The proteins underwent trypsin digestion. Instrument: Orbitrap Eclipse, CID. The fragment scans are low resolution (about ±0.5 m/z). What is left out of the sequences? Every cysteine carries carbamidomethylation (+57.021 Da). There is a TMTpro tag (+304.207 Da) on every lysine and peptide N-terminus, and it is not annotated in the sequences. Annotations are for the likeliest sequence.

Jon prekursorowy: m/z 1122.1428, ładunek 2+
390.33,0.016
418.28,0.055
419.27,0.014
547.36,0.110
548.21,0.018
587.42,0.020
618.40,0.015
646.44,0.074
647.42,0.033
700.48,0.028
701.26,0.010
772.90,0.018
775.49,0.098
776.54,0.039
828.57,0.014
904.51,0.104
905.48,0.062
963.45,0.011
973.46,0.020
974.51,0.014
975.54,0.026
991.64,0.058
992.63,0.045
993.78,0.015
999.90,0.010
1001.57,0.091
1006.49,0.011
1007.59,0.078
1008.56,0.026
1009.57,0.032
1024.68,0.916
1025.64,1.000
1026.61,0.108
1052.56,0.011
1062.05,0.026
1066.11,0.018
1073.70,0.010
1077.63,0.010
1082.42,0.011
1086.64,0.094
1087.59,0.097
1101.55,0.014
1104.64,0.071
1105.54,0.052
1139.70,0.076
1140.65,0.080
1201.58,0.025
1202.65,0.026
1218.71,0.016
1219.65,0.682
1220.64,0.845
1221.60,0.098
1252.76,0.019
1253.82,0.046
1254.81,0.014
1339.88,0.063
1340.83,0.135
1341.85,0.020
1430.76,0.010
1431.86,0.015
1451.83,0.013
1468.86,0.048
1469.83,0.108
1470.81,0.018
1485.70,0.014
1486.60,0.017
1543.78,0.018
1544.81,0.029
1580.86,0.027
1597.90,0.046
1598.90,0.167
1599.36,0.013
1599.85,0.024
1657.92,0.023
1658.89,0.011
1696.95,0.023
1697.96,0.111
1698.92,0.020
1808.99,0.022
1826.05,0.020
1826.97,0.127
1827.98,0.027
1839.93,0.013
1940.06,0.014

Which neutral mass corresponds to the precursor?
Applying (m/z − 1.00728) × 2 yields 2242.271 Da.

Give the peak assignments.
b_1: 418.28
b_1 M+1: 419.27
b_2: 547.36
b_2 M+1: 548.21
y_5: 587.42
b_3: 646.44
b_3 M+1: 647.42
y_6: 700.48
b_4: 775.49
b_4 M+1: 776.54
b_5: 904.51
b_5 M+1: 905.48
b_6-H2O: 973.46
b_6-H2O M+1: 974.51
b_6: 991.64
b_6 M+1: 992.63
y_9-NH3: 1007.59
y_9-NH3 M+1: 1008.56
y_9: 1024.68
b_7-H2O: 1086.64
b_7-NH3: 1087.59
b_7: 1104.64
b_7 M+1: 1105.54
y_10: 1139.70
b_8-H2O: 1201.58
b_8-NH3: 1202.65
b_8: 1219.65
y_12: 1339.88
b_10: 1430.76
y_13: 1468.86
y_14-NH3: 1580.86
y_14: 1597.90
y_15: 1696.95
y_16-NH3: 1808.99

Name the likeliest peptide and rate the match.
LEVEESIDPNILSLLVR (very strong)

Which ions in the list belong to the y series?
y5, y6, y9, y10, y12, y13, y14 and y15.

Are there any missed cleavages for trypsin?
Count: 0.

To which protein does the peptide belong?
Polyphosphate kinase (ppk, A0A291QBH5), residues 350 to 366.